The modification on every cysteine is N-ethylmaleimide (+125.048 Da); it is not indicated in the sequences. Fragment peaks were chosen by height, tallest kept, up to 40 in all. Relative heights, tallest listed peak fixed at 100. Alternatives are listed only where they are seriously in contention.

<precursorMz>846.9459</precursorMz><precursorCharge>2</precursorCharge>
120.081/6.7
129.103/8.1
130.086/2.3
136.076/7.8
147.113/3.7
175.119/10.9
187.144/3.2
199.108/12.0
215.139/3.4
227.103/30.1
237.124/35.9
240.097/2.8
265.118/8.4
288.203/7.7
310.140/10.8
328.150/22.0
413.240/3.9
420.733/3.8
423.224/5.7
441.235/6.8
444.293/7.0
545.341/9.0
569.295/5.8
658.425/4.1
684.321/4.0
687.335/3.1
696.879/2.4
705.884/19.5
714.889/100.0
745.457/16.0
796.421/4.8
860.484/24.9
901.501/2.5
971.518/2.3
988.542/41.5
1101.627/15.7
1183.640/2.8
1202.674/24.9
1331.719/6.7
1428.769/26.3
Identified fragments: 175.119 is y1+ +R | 288.203 is y2+ +L | 444.293 is y4+ +GV | 545.341 is y5+ +T | 658.425 is y6+ +L | 745.457 is y7+ +S | 860.484 is y8+ +D | 988.542 is y9+ +Q | 1101.627 is y10+ +I | 1202.674 is y11+ +T | 1331.719 is y12+ +E | 1428.769 is y13+ +P | 714.889 is y13++ | 796.421 is y14++ +Y | 265.118 is b2+ +TY | 971.518 is y9-NH3+ | 705.884 is y13-H2O++ | 687.335 is b6-H2O+ | 237.124 is a2+ | 187.144 is int(TI-CO) | 199.108 is int(PE-CO) | 215.139 is int(TI) | 227.103 is int(PE) | 310.140 is int(PET-H2O) | 328.150 is int(PET) | 441.235 is int(PETI) | 569.295 is int(PETIQ) | 684.321 is int(PETIQD) | 136.076 is Imm-Y
Proposed peptide: TYPETIQDSLTGVLR [very high]
Calculated mass: 1691.8730 Da; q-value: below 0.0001; Measured neutral mass: 1691.877 Da; Residues the ladder does not order: G12-V13

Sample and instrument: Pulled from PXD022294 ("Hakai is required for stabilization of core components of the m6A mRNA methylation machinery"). Taxonomy: Drosophila melanogaster. Sample conditions: strain: S2R+; material: cells; genotype: control knockdown (lacZ dsRNA). The proteins were cleaved with trypsin. MS instrument: Q Exactive Plus | fragmentation: HCD.